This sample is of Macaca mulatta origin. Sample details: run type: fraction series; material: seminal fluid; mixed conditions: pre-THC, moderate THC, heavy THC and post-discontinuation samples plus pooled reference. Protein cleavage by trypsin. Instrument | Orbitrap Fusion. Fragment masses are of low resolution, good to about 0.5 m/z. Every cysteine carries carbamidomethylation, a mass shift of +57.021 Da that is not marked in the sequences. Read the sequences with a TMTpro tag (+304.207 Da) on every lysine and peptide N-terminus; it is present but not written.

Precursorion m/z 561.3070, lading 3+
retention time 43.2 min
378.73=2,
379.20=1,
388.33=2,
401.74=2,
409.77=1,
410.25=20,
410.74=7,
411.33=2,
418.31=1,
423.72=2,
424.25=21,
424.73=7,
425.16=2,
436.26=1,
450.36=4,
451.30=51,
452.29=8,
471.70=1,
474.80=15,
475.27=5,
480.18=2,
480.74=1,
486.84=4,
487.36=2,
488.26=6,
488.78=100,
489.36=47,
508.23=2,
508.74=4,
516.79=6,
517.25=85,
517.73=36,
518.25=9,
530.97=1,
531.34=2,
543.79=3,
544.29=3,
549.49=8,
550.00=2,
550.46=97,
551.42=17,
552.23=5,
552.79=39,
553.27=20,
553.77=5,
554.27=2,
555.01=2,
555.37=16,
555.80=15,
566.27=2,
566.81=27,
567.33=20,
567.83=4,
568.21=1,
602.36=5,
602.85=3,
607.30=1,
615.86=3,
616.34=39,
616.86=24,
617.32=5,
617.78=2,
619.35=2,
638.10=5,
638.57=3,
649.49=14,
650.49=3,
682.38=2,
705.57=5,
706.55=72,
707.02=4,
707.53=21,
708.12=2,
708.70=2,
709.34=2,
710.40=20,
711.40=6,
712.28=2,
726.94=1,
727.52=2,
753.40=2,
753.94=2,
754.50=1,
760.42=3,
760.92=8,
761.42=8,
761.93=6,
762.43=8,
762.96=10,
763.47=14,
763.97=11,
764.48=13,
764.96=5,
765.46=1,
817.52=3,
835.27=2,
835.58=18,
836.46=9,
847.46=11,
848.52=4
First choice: MNCHEGVVK
Assignment confidence: 99%
Next best: none close
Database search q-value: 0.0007
Residues the ladder does not order: M1-C3
Matched peaks:
424.25  b4(2+)
451.30  y1
452.29  y1 M+1
486.84  y6(2+)
488.78  b5(2+)
517.25  b6(2+)
550.46  y2
551.42  y2 M+1
555.37  prec-H2O(3+)
566.81  b7(2+) or y7(2+)
616.34  b8(2+)
649.49  y3
650.49  y3 M+1
706.55  y4
710.40  b3
711.40  b3 M+1
835.58  y5
836.46  y5 M+1
847.46  b4
848.52  b4 M+1